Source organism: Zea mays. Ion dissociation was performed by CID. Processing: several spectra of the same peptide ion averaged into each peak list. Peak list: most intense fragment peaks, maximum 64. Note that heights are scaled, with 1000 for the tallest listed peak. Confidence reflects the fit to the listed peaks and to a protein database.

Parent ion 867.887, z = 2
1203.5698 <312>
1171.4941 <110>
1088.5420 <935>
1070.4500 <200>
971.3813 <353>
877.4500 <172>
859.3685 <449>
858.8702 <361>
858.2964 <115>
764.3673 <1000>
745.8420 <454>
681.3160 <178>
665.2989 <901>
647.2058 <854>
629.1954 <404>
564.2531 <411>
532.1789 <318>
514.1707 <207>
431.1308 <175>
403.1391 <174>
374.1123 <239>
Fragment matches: 564.2531 (y6+) | 665.2989 (y7+ +T) | 764.3673 (y8+ +V) | 877.4500 (y9+ +I) | 1088.5420 (y11+ +PN) | 1203.5698 (y12+ +D) | 681.3160 (y14++ +GT) | 745.8420 (y15++ +E) | 374.1123 (b3+ +DEE) | 431.1308 (b4+ +G) | 532.1789 (b5+ +T) | 647.2058 (b6+ +D) | 858.2964 (b8+ +PN) | 971.3813 (b9+ +I) | 1070.4500 (b10+ +V) | 1171.4941 (b11+ +T) | 514.1707 (b5-H2O+) | 629.1954 (b6-H2O+) | 403.1391 (a4+) | 858.8702 (parent-H2O++) | 859.3685 (parent-NH3++)
Proposed peptides:
1) DEEGTDPNIVTGSDSAK: firm, 99%
Elemental formula: C69H111N19O33
Theoretical neutral mass: 1733.7592 Da
Bond coverage: 9 of 16
Species: Zea mays